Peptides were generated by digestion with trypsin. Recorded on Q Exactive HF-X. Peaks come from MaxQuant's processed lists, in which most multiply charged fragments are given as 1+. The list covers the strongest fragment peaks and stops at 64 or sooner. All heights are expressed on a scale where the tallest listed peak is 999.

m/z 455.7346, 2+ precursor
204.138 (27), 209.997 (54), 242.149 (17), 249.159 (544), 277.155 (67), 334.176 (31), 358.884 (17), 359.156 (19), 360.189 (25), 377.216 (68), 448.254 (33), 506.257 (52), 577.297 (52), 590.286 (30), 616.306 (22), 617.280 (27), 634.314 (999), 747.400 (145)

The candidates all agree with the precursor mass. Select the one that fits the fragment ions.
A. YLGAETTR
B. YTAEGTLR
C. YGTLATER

Option A: YLGAETTR. b and y ion matches: 7 for A, 1 for B and 2 for C.

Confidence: 99%
Annotation: 242.149 is internal LGA, 249.159 is a2, 277.155 is b2, 334.176 is b3, 359.156 is internal GAET, 360.189 is y3-NH3, 377.216 is y3, 506.257 is y4, 577.297 is y5, 616.306 is y6-H2O, 617.280 is y6-NH3, 634.314 is y6, 747.400 is y7